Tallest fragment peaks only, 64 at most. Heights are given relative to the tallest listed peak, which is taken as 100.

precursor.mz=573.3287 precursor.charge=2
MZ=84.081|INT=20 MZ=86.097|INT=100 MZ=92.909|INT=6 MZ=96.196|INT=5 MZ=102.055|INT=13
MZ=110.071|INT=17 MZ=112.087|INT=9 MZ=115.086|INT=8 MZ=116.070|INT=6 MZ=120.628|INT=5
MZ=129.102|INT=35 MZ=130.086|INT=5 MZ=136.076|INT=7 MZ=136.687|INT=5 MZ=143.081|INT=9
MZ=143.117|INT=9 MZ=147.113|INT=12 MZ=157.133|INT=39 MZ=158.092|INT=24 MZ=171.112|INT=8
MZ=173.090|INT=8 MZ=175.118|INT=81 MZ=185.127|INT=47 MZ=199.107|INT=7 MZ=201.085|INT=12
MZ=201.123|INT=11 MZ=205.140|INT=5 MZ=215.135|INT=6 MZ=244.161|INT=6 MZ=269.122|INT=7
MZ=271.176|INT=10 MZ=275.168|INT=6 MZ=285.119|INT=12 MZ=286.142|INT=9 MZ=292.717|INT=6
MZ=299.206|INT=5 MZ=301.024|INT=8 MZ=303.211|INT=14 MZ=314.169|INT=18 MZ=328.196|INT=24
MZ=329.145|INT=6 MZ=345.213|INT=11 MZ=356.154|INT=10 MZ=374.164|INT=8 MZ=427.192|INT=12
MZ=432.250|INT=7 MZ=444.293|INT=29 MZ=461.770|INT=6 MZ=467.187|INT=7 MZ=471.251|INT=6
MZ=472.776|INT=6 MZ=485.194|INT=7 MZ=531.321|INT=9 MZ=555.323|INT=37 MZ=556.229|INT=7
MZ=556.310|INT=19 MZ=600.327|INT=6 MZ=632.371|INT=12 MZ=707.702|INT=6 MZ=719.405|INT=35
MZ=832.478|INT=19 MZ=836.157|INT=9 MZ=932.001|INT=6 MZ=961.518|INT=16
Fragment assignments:
86.097	imm. L/I
175.118	y1+
185.127	b2+
157.133	a2+
719.405	y6+
158.092	y1-NH3+
84.081	imm. K-NH3
832.478	y7+
314.169	b3+
961.518	y8+
303.211	y2+
102.055	imm. E
201.085	internal-AE
632.371	y5+
201.123	internal-LS
531.321	y4+
112.087	imm. R-NH3
173.090	internal-AE-CO
432.250	y3+
Candidates, best first: {"LAELSTVEKR": "99%"}
Chemical formula: C49H88N14O17 | Calculated monoisotopic mass: 1144.6452 Da | Matched intensity: 52% | Bond coverage: 8 of 9 | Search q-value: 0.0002 | Protein: Ribonuclease Y (rny, A0A0K2GHX4) | Location: 94-103 | Observed mass: 1144.643 Da | Order not shown by the fragments: L1-A2

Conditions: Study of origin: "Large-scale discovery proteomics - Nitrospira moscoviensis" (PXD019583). The sample originates from Nitrospira moscoviensis. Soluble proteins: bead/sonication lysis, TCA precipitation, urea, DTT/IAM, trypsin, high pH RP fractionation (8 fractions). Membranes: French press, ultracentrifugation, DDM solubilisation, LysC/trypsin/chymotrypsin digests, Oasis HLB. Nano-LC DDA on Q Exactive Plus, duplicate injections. Conditions of this sample: run type: fraction series; strain: M-1; genome: NZ_CP011801.1; material: cells; medium: NOB mineral salts medium with nitrite; setting: membrane bioreactor, steady state; extract: soluble protein fraction, high pH reversed-phase fractionated; fraction: high pH fraction 2. Protease: trypsin.